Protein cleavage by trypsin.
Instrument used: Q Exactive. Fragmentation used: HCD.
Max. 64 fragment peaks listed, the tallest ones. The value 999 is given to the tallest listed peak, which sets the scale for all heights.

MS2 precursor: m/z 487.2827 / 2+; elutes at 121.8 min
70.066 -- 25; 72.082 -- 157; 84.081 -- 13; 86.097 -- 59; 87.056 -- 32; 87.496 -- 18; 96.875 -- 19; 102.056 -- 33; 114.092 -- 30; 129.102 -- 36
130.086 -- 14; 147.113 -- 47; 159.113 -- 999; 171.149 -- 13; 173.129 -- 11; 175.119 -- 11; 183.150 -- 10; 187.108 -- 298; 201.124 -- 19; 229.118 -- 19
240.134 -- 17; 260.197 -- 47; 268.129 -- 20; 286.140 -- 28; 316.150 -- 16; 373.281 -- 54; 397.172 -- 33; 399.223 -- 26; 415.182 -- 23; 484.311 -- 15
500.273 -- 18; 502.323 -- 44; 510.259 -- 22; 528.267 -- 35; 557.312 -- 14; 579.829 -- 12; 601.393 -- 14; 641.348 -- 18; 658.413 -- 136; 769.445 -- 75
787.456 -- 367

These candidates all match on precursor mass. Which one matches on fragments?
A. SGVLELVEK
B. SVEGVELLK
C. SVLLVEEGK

Best fit: B
Series b and y, matched ions: 1 for A, 9 for B and 3 for C.

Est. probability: 99%
Matched peaks:
- 72.082: imm V
- 84.081: imm K-NH3
- 86.097: imm L/I
- 102.056: imm E
- 129.102: y1-H2O+
- 130.086: y1-NH3+
- 147.113: y1+
- 159.113: a2+
- 187.108: b2+
- 201.124: internal-VE-CO
- 229.118: internal-VE
- 260.197: y2+
- 268.129: internal-VEG-H2O
- 286.140: internal-VEG
- 316.150: b3+
- 373.281: y3+
- 399.223: internal-GVEL
- 415.182: internal-EGVE
- 484.311: y4-H2O+
- 502.323: y4+
- 601.393: y5+
- 658.413: y6+
- 769.445: y7-H2O+
- 787.456: y7+